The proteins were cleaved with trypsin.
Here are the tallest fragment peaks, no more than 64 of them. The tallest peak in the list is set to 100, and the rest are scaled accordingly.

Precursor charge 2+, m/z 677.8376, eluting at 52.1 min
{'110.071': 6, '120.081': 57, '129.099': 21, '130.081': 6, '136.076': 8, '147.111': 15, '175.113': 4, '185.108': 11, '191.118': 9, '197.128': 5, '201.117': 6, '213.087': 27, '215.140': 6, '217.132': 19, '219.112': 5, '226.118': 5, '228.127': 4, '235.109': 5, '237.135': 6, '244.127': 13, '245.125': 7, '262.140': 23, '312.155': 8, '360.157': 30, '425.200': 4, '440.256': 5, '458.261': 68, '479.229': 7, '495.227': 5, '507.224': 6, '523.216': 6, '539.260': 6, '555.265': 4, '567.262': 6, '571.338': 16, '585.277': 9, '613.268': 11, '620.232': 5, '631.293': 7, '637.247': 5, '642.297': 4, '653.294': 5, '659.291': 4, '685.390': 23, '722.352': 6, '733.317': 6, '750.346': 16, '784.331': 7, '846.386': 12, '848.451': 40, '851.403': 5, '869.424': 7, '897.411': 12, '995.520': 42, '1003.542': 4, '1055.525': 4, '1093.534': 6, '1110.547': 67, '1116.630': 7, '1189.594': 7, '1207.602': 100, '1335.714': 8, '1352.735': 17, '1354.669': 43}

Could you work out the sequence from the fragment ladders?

The uncharged mass of the precursor at m/z 677.8376 (2+) is 1353.661 Da.

For the y series, read from the C-terminus and start from water plus a proton (19.018):
y1 147.111: +128.093 = K
y2 262.140: +115.029 = D
y4 458.261: +196.121 = possibly P + V (order not shown)
y6 685.390: +227.129 = possibly A + R, or L/I + N, or Q + V (order not shown)
y7 848.451: +163.061 = Y
y8 995.520: +147.069 = F
y9 1110.547: +115.027 = D
y10 1207.602: +97.055 = P
From the last y ion to the whole peptide (MH+): 147.07 = F

b series, N-terminal residue first, counted from a proton (1.007):
b? 360.157: +359.150 = a gap that this step does not resolve
b? 507.224: +147.067 = F
b? 784.331: +277.107 = possibly N + Y (order not shown)
b? 897.411: +113.080 = L/I
b? 1093.534: +196.123 = possibly P + V (order not shown)
Remainder from the last b ion to MH+ minus water: 243.12 = possibly D + K, or R + S (order not shown)

From b 784.331, y 685.390 and the neutral mass: 114.05 = N

Result: FPDFYNL<196.123>DK, incomplete where a mass is shown. Read L as L or I.

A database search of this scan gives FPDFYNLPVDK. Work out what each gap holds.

Gap 196.123 -> PV (196.121)
The whole peptide comes to 1353.661 Da, against 1353.661 measured.

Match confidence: 0.99
Ion assignments: 120.081 = F immonium | 136.076 = Y immonium | 147.111 = y1 | 197.128 = PV internal | 213.087 = PD internal | 217.132 = a2 | 244.127 = y2-H2O | 262.140 = y2 | 312.155 = PVD internal | 360.157 = b3 | 458.261 = y4 | 479.229 = a4 | 507.224 = b4 | 523.216 = PDFY internal | 685.390 = y6 | 750.346 = PDFYNL internal | 784.331 = b6 | 848.451 = y7 | 869.424 = a7 | 897.411 = b7 | 995.520 = y8 | 1093.534 = b9 | 1110.547 = y9 | 1189.594 = y10-H2O | 1207.602 = y10 | 1354.669 = p